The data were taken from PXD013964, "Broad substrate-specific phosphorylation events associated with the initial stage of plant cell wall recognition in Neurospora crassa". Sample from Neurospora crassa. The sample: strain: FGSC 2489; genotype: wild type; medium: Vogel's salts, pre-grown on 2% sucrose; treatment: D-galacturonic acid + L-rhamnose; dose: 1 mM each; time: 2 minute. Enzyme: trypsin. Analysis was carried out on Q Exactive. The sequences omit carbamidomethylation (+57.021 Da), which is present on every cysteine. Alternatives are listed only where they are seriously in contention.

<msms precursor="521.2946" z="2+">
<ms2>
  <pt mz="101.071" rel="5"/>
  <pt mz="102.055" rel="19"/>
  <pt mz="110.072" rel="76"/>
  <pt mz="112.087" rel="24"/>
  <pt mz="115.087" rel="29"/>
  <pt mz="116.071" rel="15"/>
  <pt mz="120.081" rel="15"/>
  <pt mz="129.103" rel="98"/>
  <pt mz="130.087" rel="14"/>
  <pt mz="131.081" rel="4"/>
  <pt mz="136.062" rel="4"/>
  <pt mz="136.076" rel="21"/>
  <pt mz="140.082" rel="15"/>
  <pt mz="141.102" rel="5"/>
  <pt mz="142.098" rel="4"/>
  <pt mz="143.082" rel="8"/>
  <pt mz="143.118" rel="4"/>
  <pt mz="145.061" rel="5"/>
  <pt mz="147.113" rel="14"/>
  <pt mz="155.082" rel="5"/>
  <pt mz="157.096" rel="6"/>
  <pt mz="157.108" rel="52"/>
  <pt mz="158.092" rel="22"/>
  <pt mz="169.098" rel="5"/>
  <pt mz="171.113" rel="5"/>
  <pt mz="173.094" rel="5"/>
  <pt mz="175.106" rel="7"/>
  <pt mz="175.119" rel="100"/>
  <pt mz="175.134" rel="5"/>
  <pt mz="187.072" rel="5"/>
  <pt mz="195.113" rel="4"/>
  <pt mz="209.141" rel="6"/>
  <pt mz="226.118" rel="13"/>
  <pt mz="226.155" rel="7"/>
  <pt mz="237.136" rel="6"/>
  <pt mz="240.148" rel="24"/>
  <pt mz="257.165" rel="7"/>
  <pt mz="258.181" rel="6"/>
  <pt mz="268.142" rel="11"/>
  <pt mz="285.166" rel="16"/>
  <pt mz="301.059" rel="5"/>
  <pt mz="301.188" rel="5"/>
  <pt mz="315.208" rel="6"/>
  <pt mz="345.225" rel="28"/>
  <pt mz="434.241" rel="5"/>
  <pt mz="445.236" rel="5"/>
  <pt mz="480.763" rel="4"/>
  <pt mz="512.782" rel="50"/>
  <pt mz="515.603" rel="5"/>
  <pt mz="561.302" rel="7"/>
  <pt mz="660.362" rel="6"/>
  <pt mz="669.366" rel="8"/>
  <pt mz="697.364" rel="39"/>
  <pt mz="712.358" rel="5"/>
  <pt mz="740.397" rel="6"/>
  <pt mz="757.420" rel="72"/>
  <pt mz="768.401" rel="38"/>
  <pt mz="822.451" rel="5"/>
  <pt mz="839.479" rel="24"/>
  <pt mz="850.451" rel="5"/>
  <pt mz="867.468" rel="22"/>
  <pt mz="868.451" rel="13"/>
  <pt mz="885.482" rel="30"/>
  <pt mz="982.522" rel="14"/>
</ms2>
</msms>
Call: RQPVSEAVR (99%)
Modifications: none; Chemical formula: C43H76N16O14; Theoretical neutral mass: 1040.5727 Da; Error: +1.9 ppm; Cleavages seen: 7 of 8; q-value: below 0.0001
Peaks accounted for: {"y1": 175.119, "y7": 757.420, "y1-18": 157.108, "parent-17^2": 512.782, "b6": 697.364, "b7": 768.401, "y8": 885.482, "y3": 345.225, "R-17 immonium": 112.087, "a8": 839.479, "y1-17": 158.092, "b8": 867.468, "E immonium": 102.055, "b2": 285.166, "internal QP": 226.118, "y8-17": 868.451, "b2-17": 268.142, "a6": 669.366, "y2-17": 257.165, "y5": 561.302, "y6": 660.362, "y7-17": 740.397, "b8^2": 434.241, "Q immonium": 101.071, "b8-17": 850.451, "internal AV": 171.113, "internal AV-28": 143.118}